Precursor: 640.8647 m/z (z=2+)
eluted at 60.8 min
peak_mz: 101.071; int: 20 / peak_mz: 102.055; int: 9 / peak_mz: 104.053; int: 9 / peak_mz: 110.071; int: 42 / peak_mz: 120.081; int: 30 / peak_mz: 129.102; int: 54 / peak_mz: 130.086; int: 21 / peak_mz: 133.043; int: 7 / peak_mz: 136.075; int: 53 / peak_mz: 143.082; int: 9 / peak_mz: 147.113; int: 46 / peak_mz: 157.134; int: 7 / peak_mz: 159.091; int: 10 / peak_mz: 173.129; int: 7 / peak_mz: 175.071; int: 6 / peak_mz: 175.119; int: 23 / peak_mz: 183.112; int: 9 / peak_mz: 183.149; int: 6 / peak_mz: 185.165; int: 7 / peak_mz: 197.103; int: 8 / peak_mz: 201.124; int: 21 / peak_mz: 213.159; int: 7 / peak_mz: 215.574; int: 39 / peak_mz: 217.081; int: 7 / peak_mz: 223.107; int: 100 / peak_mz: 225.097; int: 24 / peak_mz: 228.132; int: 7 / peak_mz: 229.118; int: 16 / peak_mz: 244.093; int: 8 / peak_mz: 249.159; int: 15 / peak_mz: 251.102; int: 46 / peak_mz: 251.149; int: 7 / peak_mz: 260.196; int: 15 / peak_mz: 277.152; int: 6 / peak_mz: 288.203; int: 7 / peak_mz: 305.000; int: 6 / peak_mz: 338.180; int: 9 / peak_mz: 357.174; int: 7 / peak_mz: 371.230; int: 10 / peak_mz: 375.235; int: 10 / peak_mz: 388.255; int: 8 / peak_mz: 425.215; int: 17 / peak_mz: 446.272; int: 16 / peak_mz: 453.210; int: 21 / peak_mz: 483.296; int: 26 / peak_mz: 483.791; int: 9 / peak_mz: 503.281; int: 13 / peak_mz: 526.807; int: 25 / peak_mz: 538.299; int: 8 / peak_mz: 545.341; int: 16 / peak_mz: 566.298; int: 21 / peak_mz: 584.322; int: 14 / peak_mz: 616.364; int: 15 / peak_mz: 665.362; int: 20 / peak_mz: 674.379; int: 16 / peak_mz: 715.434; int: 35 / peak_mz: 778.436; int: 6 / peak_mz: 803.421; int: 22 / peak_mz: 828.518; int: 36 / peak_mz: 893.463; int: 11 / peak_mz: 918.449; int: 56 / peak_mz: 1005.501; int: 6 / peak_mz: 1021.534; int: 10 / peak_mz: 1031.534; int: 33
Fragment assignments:
147.113 → y1
260.196 → y2
388.255 → y3
503.281 → y4
616.364 → y5
715.434 → y6
828.518 → y7
483.296 → y8++
526.807 → y9++
584.322 → y10++
229.118 → b2
453.210 → b4
566.298 → b5
665.362 → b6
778.436 → b7
893.463 → b8
1021.534 → b9
129.102 → y1-H2O
130.086 → y1-NH3
371.230 → y3-NH3
201.124 → a2
425.215 → a4
538.299 → a5
338.180 → SHL internal
357.174 → LDQ internal
101.071 → immonium Q
110.071 → immonium H
Possible sequences: {"IDSHLVLDQLK": "99%"}
Modifications: none | Chemical formula: C57H97N15O18 | Explained intensity: 45% | Bond coverage: 10 of 10 | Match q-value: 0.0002 | Observed mass: 1279.715 Da | Stretches of unproven order: none

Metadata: Proteins were proteolysed with trypsin. The mass spectrometer used was Q Exactive HF-X, with HCD as the fragmentation method.